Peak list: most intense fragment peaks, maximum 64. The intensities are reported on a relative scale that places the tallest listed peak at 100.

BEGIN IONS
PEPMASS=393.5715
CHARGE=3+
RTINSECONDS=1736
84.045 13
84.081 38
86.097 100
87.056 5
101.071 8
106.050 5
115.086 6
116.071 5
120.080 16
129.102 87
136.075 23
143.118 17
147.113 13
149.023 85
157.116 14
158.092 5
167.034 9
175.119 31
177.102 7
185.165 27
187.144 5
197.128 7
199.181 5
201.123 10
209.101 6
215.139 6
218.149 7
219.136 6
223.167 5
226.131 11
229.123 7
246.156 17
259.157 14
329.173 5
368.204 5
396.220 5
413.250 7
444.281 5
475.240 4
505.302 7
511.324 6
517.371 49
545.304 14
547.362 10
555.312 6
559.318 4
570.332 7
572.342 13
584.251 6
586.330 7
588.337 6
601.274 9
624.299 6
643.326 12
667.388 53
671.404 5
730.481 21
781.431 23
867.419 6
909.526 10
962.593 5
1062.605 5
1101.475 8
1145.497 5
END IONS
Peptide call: VGLKNPNRPIA (more likely than not)
Peak labels: Imm-L/I at 86.097, a2 at 129.102, y6 at 667.388, Imm-K-NH3 at 84.081, y7 at 781.431, y8 at 909.526, int GLKN at 413.250, y5 at 570.332, y10-NH3 at 1062.605, Imm-N at 87.056, int PNR at 368.204

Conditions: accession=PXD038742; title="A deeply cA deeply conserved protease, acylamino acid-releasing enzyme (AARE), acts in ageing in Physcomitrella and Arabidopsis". The digestion used trypsin. Acquisition instrument: Q Exactive.